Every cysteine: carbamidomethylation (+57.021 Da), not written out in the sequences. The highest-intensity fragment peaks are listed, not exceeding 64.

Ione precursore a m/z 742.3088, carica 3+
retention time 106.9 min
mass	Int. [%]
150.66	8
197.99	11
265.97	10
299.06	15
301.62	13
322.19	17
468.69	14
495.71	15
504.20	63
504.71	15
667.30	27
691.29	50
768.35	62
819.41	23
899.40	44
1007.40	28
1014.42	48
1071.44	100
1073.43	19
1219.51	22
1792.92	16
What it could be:
* HSFTM(+15.99)AMNAFGDMTSEEFR - high, 95%
Precursor error: +1.0 ppm | Matched intensity: 75% | Bonds covered: 9 of 18 | Source protein: Procathepsin L (CTSL, P07711) | Neutral mass: 2223.905 Da | Order not shown by the fragments: H1-A6, M7-N8, S15-E17, F18-R19
Assigned peaks:
ion	m/z
b5-H2O++	301.62
y2	322.19
b8++	468.69
b9++	504.20
y5	667.30
b6	691.29
y6	768.35
y7	899.40
b9	1007.40
y8	1014.42
y9	1071.44

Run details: The sample was taken from Homo sapiens. Conditions of this sample: material: monocyte culture supernatant (secretome); method: SDS-PAGE in-gel digest, nanoLC-MS/MS Q Exactive HCD, label-free. Protein cleavage by trypsin. Fragmentation = HCD.